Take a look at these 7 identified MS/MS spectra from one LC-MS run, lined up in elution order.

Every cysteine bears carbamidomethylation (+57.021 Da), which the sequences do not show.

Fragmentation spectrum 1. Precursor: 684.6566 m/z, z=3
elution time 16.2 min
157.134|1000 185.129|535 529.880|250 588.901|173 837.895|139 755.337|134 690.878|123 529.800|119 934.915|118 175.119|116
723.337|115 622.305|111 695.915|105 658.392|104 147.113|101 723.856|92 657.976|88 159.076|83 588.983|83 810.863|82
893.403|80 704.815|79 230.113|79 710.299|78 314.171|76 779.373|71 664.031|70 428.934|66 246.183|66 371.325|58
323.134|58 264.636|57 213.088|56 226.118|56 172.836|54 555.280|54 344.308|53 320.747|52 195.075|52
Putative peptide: AIETQTTEEEM[Oxidation]DRQQVK
Confidence: 0.90
Formula: C82H138N24O35S
Precursor mass error: +0.1 ppm
Interpreted peaks: 147.113 [y1+] | 157.134 [a2+] | 185.129 [b2+] | 230.113 [internal-TQ] | 246.183 [y2+] | 314.171 [b3+] | 658.392 [y5+] | 704.815 [y11++] | 755.337 [y12++] | 810.863 [y13-NH3++]

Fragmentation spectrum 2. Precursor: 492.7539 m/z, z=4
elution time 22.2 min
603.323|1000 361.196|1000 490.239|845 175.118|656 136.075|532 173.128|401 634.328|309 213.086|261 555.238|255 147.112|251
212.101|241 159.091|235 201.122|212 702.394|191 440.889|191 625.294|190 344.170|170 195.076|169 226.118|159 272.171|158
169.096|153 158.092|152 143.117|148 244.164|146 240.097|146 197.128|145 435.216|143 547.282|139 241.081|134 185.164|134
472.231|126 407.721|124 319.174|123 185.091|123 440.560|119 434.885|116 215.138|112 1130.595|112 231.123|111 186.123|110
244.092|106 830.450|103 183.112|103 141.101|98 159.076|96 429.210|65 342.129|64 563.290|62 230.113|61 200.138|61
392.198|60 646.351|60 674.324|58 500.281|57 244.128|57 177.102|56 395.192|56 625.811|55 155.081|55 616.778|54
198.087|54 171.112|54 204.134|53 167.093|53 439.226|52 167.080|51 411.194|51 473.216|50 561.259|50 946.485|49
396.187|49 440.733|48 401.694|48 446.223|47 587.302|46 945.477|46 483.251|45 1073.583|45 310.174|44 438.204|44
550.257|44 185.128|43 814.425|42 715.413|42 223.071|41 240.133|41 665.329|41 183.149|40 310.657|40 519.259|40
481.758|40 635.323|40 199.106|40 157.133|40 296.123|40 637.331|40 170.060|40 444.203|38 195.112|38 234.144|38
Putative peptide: QETVDKHGKDQVLEWR
Confidence: 0.99
Formula: C85H134N26O28
Precursor mass error: +0.2 ppm
Interpreted peaks: 158.092 [y1-NH3+] | 159.091 [Imm-W] | 173.128 [internal-TV-CO] | 175.118 [y1+] | 183.112 [internal-TV-H2O] | 186.123 [internal-GK] | 201.122 [internal-TV] | 230.113 [a2+] | 240.097 [b2-H2O+] | 241.081 [b2-NH3+] | 244.092 [internal-DQ] | 244.128 [internal-DK] | 342.129 [b3-NH3+] | 344.170 [y2-NH3+] | 361.196 [y2+] | 411.194 [b7-NH3++] | 429.210 [internal-LEW] | 472.231 [y3-H2O+] | 473.216 [y3-NH3+] | 490.239 [y3+] | 555.238 [b5-H2O+] | 561.259 [b10-NH3++] | 603.323 [y4+] | 625.294 [b11-NH3++] | 625.811 [y10-NH3++] | 634.328 [y10++] | 702.394 [y5+] | 830.450 [y6+] | 945.477 [y7+] | 946.485 [y7+ isotope] | 1130.595 [y9+]

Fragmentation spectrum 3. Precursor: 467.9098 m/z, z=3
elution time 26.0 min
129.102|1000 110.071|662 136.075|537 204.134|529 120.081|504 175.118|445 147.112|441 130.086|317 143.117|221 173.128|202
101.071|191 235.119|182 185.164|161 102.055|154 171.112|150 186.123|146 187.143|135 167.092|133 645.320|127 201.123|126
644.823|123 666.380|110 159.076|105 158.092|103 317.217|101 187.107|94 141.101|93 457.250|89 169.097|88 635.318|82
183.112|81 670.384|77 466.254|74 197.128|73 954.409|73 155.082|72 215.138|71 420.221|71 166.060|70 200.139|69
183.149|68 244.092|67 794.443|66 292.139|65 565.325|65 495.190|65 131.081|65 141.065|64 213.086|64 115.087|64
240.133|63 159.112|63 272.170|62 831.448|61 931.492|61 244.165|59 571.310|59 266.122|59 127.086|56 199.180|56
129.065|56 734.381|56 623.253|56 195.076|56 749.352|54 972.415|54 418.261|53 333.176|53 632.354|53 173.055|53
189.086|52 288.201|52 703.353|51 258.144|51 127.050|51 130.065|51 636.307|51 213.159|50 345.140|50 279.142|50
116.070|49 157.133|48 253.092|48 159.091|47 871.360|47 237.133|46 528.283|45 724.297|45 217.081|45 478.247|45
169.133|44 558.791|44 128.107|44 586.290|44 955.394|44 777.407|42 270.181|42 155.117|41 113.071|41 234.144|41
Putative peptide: LGDGQHQTFTIGK
Confidence: 0.99
Formula: C61H96N18O20
Precursor mass error: +2.0 ppm
Interpreted peaks: 101.071 [Imm-Q] | 110.071 [Imm-H] | 120.081 [Imm-F] | 129.102 [y1-H2O+] | 130.086 [y1-NH3+] | 143.117 [a2+] | 147.112 [y1+] | 159.112 [y3++] | 171.112 [b2+] | 186.123 [y2-H2O+] | 187.107 [y2-NH3+] | 201.123 [y4-NH3++] | 204.134 [y2+] | 258.144 [a3+] | 317.217 [y3+] | 418.261 [y4+] | 457.250 [y8-H2O++] | 466.254 [y8++] | 558.791 [y10++] | 636.307 [y12-NH3++] | 666.380 [y6+] | 777.407 [y7-NH3+] | 794.443 [y7+] | 931.492 [y8+]

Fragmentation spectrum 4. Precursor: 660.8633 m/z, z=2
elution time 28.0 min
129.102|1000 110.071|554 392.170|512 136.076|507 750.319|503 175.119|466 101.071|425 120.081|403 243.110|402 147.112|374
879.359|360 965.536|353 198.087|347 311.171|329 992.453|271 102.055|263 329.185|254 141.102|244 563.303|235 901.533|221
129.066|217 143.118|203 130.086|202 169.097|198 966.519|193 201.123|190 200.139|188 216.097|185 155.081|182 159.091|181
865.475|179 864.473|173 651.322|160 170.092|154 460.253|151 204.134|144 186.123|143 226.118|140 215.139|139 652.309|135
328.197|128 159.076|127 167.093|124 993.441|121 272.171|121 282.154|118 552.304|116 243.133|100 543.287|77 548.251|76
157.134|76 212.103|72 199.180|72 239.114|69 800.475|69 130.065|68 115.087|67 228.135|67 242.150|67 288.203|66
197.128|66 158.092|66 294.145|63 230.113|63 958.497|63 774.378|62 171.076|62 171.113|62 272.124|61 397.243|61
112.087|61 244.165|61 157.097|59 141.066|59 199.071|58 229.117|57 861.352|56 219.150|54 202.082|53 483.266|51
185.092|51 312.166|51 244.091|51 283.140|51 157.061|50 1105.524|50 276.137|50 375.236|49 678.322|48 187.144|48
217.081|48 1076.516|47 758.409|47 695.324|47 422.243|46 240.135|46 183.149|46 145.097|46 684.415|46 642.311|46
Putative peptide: GANITLDTIM[Oxidation]KK
Confidence: 0.98
Formula: C56H101N15O19S
Precursor mass error: +0.1 ppm
Interpreted peaks: 101.071 [a2+] | 129.066 [b2+] | 129.102 [y1-H2O+] | 130.086 [y1-NH3+] | 147.112 [y1+] | 243.110 [b3+] | 422.243 [y3+] | 483.266 [y8++] | 864.473 [y7+] | 865.475 [y7+ isotope] | 901.533 [y8-CH4SO+] | 965.536 [y8+]

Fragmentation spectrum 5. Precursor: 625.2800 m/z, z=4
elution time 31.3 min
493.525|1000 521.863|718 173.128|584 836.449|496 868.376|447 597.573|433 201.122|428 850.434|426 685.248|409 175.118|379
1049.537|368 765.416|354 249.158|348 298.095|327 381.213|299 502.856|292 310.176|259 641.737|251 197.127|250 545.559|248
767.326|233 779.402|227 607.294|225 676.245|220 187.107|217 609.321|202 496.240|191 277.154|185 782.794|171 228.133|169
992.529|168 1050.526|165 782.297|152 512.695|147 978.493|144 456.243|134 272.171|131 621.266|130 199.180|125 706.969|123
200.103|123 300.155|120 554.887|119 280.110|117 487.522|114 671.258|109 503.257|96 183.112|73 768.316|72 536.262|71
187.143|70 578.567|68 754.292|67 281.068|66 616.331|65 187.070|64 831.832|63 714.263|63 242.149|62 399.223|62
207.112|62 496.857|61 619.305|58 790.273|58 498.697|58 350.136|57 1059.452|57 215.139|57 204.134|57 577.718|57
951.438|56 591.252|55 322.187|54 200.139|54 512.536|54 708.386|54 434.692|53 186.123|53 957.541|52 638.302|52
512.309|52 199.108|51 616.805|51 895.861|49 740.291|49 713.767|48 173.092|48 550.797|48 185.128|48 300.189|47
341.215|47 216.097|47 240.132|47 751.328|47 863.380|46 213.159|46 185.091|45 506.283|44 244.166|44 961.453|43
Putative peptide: HCFQCGPHEESHGVAGVLDAYK
Confidence: 0.99
Formula: C107H156N32O34S2
Precursor mass error: +0.2 ppm
Interpreted peaks: 228.133 [internal-GVA] | 298.095 [b2+] | 300.155 [internal-LDA] | 310.176 [y2+] | 341.215 [internal-AGVL] | 350.136 [internal-DAY] | 381.213 [y3+] | 399.223 [internal-VLDA] | 496.240 [y4+] | 502.856 [b12+++] | 512.695 [b8++] | 521.863 [b13+++] | 554.887 [b14+++] | 578.567 [b15+++] | 597.573 [b16+++] | 609.321 [y5+] | 641.737 [b10++] | 676.245 [b11-H2O++] | 685.248 [b11++] | 708.386 [y6+] | 765.416 [y7+] | 782.297 [b13++] | 782.794 [b13++ isotope] | 790.273 [b6+] | 831.832 [b14++] | 836.449 [y8+] | 895.861 [b16++] | 992.529 [y10+] | 1059.452 [b19++]

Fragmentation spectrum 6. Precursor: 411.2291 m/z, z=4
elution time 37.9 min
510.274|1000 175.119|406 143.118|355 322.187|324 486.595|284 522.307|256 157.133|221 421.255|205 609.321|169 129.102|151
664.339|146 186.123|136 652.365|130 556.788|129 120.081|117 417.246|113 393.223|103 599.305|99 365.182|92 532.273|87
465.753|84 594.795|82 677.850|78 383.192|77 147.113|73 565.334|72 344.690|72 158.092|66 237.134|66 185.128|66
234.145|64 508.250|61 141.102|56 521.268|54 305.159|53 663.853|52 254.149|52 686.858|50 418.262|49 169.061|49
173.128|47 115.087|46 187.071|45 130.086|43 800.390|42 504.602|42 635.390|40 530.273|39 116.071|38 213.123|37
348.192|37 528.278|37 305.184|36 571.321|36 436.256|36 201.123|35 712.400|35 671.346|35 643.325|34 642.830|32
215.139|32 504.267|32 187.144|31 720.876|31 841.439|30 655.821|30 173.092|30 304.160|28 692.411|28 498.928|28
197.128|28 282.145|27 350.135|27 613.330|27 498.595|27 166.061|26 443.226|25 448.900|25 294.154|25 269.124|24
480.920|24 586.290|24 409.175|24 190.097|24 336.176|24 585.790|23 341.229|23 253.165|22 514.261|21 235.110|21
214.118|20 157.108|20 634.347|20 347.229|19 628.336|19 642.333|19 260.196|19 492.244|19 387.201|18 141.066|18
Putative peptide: IAIREEIERDIER
Confidence: 0.99
Formula: C69H120N22O24
Precursor mass error: +1.6 ppm
Interpreted peaks: 157.108 [y1-H2O+] | 157.133 [a2+] | 158.092 [y1-NH3+] | 175.119 [y1+] | 185.128 [b2+] | 304.160 [y2+] | 336.176 [y5-NH3++] | 341.229 [internal-AIR] | 344.690 [y5++] | 348.192 [b6-NH3++] | 417.246 [y3+] | 448.900 [y10+++] | 465.753 [y7++] | 486.595 [y11+++] | 510.274 [y12+++] | 514.261 [y4-H2O+] | 521.268 [y8-H2O++] | 528.278 [internal-IREE] | 530.273 [y8++] | 532.273 [y4+] | 585.790 [y9-H2O++] | 586.290 [y9-H2O++ isotope] | 594.795 [y9++] | 613.330 [b10++] | 664.339 [y10-NH3++] | 671.346 [y5-NH3+] | 712.400 [b6+] | 720.876 [y11-NH3++] | 800.390 [y6-NH3+]

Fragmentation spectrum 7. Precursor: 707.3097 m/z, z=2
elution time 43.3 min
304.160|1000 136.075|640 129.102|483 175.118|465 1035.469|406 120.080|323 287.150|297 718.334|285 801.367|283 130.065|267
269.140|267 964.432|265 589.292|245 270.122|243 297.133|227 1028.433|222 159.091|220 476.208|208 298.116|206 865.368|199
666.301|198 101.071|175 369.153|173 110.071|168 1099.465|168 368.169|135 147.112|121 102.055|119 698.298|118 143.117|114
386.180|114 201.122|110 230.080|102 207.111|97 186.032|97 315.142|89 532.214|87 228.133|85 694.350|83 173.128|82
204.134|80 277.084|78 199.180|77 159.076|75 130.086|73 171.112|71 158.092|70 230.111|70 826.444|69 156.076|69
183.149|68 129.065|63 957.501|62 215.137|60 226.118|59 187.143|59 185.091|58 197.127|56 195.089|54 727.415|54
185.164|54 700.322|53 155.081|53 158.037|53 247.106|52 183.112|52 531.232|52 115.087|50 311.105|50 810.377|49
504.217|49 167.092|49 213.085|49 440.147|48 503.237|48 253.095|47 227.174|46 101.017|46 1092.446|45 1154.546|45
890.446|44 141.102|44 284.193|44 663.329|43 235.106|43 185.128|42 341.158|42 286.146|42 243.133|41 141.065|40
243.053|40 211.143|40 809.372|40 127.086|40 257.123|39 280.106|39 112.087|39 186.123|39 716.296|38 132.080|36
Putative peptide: QWAYM[Oxidation]ELGDER
Confidence: 0.99
Formula: C61H88N16O21S
Precursor mass error: +1.3 ppm
Interpreted peaks: 101.071 [a1+] | 102.055 [Imm-E] | 112.087 [Imm-R-NH3] | 136.075 [Imm-Y] | 143.117 [internal-LG-CO] | 158.092 [y1-NH3+] | 159.091 [Imm-W] | 171.112 [internal-LG] | 175.118 [y1+] | 207.111 [internal-AY-CO] | 215.137 [internal-EL-CO] | 235.106 [internal-AY] | 243.133 [internal-EL] | 277.084 [internal-M[Oxidation]E] | 287.150 [a2+] | 297.133 [b2-H2O+] | 298.116 [b2-NH3+] | 304.160 [y2+] | 311.105 [internal-YM[Oxidation]] | 315.142 [b2+] | 368.169 [b3-H2O+] | 369.153 [b3-NH3+] | 386.180 [b3+] | 440.147 [internal-YM[Oxidation]E] | 476.208 [y4+] | 531.232 [b4-H2O+] | 532.214 [b4-NH3+] | 589.292 [y5+] | 698.298 [p-H2O++] | 700.322 [y6-H2O+] | 718.334 [y6+] | 801.367 [y7-CH4SO+] | 865.368 [y7+] | 964.432 [y8-CH4SO+] | 1028.433 [y8+] | 1035.469 [y9-CH4SO+] | 1092.446 [b9-H2O+] | 1099.465 [y9+]

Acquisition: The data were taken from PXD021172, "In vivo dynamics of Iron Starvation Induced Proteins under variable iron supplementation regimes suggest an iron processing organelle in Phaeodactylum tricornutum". The material is from Phaeodactylum tricornutum. Sample details: material: cells. Enzyme used for proteolysis: trypsin. Acquisition instrument: Q Exactive Plus.